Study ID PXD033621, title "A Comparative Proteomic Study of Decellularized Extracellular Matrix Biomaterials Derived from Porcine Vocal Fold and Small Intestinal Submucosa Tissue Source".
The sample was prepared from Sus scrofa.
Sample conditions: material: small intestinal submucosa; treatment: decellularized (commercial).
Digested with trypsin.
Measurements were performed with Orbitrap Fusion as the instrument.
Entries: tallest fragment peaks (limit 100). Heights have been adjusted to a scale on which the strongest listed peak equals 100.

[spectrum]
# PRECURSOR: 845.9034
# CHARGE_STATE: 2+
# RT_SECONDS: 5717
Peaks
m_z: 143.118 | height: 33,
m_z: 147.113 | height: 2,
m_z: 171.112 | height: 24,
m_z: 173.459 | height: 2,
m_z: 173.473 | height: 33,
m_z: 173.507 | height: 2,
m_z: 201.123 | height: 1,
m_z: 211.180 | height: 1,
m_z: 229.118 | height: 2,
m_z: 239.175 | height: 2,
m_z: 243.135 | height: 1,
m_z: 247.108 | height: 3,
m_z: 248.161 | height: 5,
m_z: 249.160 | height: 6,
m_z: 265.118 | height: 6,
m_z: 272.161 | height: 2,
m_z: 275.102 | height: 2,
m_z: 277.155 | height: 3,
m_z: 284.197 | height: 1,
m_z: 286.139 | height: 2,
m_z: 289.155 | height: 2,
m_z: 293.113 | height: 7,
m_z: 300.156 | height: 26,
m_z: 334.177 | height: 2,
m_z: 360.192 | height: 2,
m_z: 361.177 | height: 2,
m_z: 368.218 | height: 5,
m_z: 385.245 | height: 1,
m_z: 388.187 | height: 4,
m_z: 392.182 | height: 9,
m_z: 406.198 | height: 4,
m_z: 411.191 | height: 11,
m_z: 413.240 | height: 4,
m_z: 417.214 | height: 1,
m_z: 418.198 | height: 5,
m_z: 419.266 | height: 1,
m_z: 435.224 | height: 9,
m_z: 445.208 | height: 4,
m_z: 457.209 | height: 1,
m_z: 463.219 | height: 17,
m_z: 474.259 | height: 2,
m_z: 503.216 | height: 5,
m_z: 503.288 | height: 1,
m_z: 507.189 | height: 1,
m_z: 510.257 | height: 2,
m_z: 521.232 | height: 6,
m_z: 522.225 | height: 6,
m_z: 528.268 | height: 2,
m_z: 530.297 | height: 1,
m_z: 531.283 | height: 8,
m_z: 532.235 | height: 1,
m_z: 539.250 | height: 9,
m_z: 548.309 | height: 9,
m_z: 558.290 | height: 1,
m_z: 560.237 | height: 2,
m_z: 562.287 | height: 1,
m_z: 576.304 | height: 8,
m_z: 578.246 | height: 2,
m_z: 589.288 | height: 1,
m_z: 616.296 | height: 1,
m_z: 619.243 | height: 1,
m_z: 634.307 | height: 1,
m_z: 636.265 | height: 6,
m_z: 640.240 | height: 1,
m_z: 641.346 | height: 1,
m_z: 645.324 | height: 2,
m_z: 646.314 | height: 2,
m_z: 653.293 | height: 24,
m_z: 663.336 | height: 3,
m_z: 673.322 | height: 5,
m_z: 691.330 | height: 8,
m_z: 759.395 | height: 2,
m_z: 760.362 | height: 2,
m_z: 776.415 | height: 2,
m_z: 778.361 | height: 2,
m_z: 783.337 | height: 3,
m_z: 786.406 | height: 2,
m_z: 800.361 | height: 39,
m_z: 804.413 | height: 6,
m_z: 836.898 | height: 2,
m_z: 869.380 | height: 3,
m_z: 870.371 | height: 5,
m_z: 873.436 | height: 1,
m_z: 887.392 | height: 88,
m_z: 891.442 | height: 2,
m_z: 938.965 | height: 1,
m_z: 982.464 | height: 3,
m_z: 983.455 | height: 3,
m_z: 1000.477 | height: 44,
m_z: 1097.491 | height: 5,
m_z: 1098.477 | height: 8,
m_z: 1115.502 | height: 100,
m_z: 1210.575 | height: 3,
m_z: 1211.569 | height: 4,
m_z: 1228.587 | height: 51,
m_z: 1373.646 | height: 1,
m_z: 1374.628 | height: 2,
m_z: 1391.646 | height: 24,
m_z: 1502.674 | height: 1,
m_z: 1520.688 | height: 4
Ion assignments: y1 = 147.11 | y2 = 248.16 | y3 = 411.19 | y4 = 539.25 | y5 = 653.29 | y6 = 800.36 | y7 = 887.39 | y8 = 1000.48 | y9 = 1115.50 | y10 = 1228.59 | y11 = 1391.65 | y12 = 1520.69 | b2 = 171.11 | b3 = 300.16 | b4 = 463.22 | b5 = 576.30 | b6 = 691.33 | b7 = 804.41 | b8 = 891.44 | y4-NH3 = 522.23 | y5-NH3 = 636.27 | y6-NH3 = 783.34 | y7-H2O = 869.38 | y7-NH3 = 870.37 | y8-H2O = 982.46 | y8-NH3 = 983.46 | y9-H2O = 1097.49 | y9-NH3 = 1098.48 | y10-H2O = 1210.58 | y10-NH3 = 1211.57 | y11-H2O = 1373.65 | y11-NH3 = 1374.63 | y12-H2O = 1502.67 | b4-H2O = 445.21 | b5-H2O = 558.29 | b6-H2O = 673.32 | b7-H2O = 786.41 | b8-H2O = 873.44 | a2 = 143.12 | a3 = 272.16 | a4 = 435.22 | a5 = 548.31 | a6 = 663.34 | a7 = 776.42 | precursor-H2O^2 = 836.90 | internal LS = 201.12 | internal LD = 229.12 | internal LE = 243.14 | internal YL-CO = 249.16 | internal EY-CO = 265.12 | internal EY-H2O = 275.10 | internal YL = 277.16 | internal EY = 293.11 | internal LEY-H2O = 388.19 | internal YLD = 392.18 | internal LEY = 406.20 | internal NQM[Dioxidation]T = 507.19
Rank 1: GLEYLDLSFNQM[Dioxidation]TK (confidence 90%)
PTMs: dioxidation on M12; Molecular formula: C74H115N17O26S; Precursor error: +0.2 ppm; Backbone bonds with an ion: 12 of 13; Neutral mass: 1689.792 Da; Stretches of unproven order: G1-L2